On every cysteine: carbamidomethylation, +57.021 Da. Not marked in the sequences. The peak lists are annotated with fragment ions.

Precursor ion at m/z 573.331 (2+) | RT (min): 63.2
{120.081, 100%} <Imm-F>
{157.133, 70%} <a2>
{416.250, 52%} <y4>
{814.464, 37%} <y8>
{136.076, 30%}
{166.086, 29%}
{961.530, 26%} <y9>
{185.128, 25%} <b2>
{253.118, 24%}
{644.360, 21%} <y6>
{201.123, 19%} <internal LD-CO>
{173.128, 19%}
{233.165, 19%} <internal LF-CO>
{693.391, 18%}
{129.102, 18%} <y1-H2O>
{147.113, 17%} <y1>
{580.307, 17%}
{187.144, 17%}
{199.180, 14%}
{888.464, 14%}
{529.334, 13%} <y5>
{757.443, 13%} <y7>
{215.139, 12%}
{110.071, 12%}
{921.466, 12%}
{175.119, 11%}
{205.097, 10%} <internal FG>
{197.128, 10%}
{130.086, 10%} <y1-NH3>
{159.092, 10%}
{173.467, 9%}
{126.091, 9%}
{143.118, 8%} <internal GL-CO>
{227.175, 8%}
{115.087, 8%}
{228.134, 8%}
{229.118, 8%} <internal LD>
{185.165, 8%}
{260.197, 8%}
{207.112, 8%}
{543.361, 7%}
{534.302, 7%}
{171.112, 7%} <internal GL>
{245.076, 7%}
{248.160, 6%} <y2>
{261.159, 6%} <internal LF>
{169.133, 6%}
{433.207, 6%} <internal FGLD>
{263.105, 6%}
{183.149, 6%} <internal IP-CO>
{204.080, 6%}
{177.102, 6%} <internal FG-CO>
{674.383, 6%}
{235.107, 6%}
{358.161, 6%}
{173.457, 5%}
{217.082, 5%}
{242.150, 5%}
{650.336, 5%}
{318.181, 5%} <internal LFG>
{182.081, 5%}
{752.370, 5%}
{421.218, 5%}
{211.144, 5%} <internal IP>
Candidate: ALFGLDIPATK [0.99]
Modified residues: none
Formula: C54H88N12O15
Cleavages seen: 8 of 10
Specificity: one end was not made by the enzyme
Order not fixed by the main ion series: A1-L2, P8-A9

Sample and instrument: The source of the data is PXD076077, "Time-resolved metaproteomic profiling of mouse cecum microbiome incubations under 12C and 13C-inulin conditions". The digestion used trypsin. The measurements used Orbitrap Fusion as the mass spectrometer and HCD for fragmentation.